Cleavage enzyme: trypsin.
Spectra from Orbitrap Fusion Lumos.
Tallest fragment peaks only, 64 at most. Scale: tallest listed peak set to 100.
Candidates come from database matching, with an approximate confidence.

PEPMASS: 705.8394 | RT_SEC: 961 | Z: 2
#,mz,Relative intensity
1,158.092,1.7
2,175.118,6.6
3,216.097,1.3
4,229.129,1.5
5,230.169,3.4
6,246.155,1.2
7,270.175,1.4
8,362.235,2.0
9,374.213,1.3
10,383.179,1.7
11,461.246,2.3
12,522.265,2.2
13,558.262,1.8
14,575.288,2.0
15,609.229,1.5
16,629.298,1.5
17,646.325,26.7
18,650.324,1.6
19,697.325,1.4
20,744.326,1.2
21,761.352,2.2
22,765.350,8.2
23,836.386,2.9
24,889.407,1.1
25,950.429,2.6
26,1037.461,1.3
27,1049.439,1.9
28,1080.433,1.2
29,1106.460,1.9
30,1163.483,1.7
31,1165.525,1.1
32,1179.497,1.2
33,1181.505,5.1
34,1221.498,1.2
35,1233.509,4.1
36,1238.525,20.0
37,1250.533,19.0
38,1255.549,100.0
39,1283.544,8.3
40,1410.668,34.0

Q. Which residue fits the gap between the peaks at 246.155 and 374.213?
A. gap=128.058; residue=glutamine (Q); residue mass=128.059

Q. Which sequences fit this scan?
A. [TMTpro]-GC[Carbamidomethyl]QDANSQAR, confident, 99%

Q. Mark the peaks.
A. 158.092 y1-NH3, 175.118 y1, 229.129 y2-NH3, 246.155 y2, 362.235 b1, 374.213 y3, 461.246 y4, 522.265 b2, 558.262 y5-NH3, 575.288 y5, 629.298 y6-NH3, 646.325 y6, 650.324 b3, 697.325 precursor-NH3^2+, 744.326 y7-NH3, 761.352 y7, 765.350 b4, 836.386 b5, 889.407 y8, 950.429 b6, 1037.461 b7, 1049.439 y9, 1165.525 b8, 1410.668 precursor

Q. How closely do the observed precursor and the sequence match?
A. The m/z should be 705.8394 in theory, so the error is 0.0 ppm.

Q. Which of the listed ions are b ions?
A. b1, b2, b3, b4, b5, b6, b7 and b8.

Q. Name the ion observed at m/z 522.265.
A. m/z 522.265 is due to b2, that is, the first 2 residues (GC), charge 1+.